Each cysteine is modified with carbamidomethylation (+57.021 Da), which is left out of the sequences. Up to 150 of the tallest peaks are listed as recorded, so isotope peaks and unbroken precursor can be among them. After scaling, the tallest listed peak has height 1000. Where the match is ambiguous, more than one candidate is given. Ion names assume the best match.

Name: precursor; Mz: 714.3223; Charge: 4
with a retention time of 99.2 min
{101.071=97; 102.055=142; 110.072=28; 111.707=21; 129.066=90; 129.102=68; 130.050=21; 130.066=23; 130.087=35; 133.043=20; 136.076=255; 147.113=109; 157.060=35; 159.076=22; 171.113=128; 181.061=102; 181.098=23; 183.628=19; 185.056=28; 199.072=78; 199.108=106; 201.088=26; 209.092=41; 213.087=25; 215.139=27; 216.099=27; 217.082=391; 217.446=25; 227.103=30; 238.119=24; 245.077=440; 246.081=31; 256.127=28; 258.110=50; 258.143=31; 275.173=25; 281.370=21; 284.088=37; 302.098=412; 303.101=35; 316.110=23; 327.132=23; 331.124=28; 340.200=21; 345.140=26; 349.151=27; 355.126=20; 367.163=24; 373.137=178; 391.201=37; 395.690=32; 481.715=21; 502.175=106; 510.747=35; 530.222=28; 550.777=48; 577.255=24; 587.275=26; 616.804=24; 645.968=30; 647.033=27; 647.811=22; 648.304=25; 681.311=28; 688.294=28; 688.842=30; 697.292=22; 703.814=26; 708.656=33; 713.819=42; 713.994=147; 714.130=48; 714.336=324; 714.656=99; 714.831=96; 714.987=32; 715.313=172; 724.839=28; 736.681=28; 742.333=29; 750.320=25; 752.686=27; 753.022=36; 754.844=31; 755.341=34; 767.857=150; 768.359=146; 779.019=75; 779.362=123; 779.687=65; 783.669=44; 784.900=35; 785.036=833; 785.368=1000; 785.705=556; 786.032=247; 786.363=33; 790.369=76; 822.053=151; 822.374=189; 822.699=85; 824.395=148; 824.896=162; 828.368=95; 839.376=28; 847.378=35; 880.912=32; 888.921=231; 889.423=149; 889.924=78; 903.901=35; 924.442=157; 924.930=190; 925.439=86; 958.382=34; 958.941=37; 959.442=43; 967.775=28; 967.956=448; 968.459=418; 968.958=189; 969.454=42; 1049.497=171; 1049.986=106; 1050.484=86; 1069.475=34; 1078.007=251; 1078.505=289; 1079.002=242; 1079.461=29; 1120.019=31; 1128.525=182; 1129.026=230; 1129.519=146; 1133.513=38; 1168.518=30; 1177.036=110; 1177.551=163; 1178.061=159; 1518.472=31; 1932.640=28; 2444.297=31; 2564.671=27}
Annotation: 101.07 is int GA-CO, 102.06 is imm(E), 129.07 is int GA, 129.10 is y1-H2O+, 130.07 is y2-NH3++, 130.09 is y1-NH3+, 136.08 is imm(Y), 147.11 is y1+, 159.08 is int TG, 171.11 is int GI, 181.10 is int PT-H2O, 199.11 is int PT, 201.09 is int AE, 209.09 is int EP-H2O, 217.08 is a2+, 227.10 is int EP, 238.12 is int PTG-H2O, 245.08 is b2+, 246.08 is b2+ 13C, 256.13 is int PTG, 258.11 is int EGA, 258.14 is y2-H2O+, 284.09 is b3-H2O+, 302.10 is b3+, 303.10 is b3+ 13C, 345.14 is a4+, 355.13 is b4-H2O+, 373.14 is b4+, 395.69 is y6++, 502.18 is b5+, 752.69 is y20+++, 753.02 is y20+++ 13C, 767.86 is y13++, 768.36 is y13++ 13C, 785.04 is y21+++, 785.37 is y21+++ 13C, 785.71 is y21+++ 13C2, 790.37 is y6+, 824.40 is y14++, 824.90 is y14++ 13C, 888.92 is y15++, 889.42 is y15++ 13C, 889.92 is y15++ 13C2, 924.44 is y16++, 958.94 is y17-H2O++, 959.44 is y17-H2O++ 13C, 967.96 is y17++, 968.46 is y17++ 13C, 968.96 is y17++ 13C2, 969.45 is y17++ 13C3, 1049.50 is y18++, 1069.48 is y19-NH3++, 1078.01 is y19++, 1078.51 is y19++ 13C, 1079.00 is y19++ 13C2, 1120.02 is y20-NH3++, 1128.53 is y20++, 1129.03 is y20++ 13C, 1129.52 is y20++ 13C2, 1168.52 is b22++, 1177.04 is y21++
Rank 1: DEGAEPTGYSAELSSEGIRDDRNEEK, probability 99%
Modifications: none | Monoisotopic mass: 2853.2537 Da | Precursor error: +2.2 ppm | Share of listed intensity explained: 68% | Bonds covered: 15 of 25 | Residues the ladder does not order: D1-E2, S14-D20, D21-R22, N23-E25

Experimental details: Origin (species): Homo sapiens. The sample: material: colorectal tissue, microdissected cells (FFPE); clinical group: cancer. Fragmentation | HCD.